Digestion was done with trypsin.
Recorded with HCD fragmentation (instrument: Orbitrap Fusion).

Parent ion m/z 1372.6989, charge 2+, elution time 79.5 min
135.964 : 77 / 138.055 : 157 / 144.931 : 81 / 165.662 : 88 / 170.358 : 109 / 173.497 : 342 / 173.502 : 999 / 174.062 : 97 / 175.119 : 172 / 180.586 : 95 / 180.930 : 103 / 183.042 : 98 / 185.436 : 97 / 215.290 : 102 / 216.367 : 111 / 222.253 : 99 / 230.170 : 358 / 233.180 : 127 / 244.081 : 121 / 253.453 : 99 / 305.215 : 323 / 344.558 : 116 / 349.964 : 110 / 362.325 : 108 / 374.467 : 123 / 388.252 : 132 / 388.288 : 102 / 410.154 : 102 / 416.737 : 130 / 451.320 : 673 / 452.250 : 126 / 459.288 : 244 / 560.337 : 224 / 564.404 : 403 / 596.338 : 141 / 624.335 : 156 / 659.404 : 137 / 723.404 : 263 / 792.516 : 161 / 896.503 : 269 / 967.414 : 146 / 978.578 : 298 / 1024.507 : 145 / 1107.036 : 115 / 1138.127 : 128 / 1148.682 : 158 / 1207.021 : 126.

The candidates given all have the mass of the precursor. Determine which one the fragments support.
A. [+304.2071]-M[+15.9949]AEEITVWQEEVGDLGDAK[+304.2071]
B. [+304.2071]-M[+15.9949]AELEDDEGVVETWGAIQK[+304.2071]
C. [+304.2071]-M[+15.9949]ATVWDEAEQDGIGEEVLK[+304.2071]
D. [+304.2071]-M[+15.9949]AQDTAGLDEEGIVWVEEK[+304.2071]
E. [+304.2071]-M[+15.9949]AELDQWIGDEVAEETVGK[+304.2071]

Which one? C, [+304.2071]-M[+15.9949]ATVWDEAEQDGIGEEVLK[+304.2071]. Count of matched b and y ions: 2 for A, 2 for B, 9 for C, 2 for D and 2 for E.

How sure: confident
Annotation:
- cleaved tag, 305.215
- y1, 451.320
- b1, 452.250
- b2-CH4SO, 459.288
- b3-CH4SO, 560.337
- y2, 564.404
- a3, 596.338
- b3, 624.335
- b4-CH4SO, 659.404
- b4, 723.404
- y4, 792.516
- y6, 978.578
- b6, 1024.507
- y8, 1148.682